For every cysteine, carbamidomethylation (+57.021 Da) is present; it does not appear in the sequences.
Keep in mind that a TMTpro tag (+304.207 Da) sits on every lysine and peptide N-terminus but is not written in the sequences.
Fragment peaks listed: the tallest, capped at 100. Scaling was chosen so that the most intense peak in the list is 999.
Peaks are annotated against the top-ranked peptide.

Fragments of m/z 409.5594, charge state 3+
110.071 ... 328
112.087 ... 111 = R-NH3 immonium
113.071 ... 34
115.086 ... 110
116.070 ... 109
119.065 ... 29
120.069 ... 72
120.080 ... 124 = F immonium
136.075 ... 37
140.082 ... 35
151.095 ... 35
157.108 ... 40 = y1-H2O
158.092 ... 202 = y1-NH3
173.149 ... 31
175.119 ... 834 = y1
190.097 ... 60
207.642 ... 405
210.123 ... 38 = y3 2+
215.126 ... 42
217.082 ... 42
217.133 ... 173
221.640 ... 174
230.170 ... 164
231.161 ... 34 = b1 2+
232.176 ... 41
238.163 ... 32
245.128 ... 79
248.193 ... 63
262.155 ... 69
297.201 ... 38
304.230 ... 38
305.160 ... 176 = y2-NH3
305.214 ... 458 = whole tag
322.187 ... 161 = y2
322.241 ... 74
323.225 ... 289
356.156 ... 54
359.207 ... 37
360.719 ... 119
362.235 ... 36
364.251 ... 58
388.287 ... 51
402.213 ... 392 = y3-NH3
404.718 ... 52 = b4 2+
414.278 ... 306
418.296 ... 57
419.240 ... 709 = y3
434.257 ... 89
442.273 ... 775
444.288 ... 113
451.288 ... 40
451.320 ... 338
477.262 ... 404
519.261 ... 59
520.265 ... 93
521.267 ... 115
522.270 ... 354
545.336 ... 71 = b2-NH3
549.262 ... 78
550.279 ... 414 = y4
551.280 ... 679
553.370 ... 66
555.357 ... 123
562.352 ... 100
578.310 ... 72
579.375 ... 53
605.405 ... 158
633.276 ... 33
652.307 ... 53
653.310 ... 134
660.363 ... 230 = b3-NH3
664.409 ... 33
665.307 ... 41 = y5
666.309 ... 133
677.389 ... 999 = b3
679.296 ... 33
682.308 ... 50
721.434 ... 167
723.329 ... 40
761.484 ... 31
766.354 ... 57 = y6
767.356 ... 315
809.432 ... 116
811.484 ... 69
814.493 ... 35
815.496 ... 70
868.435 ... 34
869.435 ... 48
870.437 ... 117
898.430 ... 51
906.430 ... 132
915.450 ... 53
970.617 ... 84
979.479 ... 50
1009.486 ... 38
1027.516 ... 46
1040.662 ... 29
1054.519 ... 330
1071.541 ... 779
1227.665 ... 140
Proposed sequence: RTDMPFR (confidence 99%)
Modified residues: only the fixed ones; Molecular formula: C47[13C]7H88N14[15N]2O14S; Monoisotopic mass: 1225.6562 Da; Matched intensity: 33%; Bond coverage: 6 of 6; Source protein: Alpha-N-acetylgalactosaminidase (Naga, Q9QWR8); Location: 344-350; Order not shown by the fragments: none

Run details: Sample origin: Mus musculus. Conditions of this sample: material: chondrocytes; extract: total protein (unenriched); fraction: 02. Enzyme used for proteolysis: trypsin. Instrument = Orbitrap Fusion Lumos.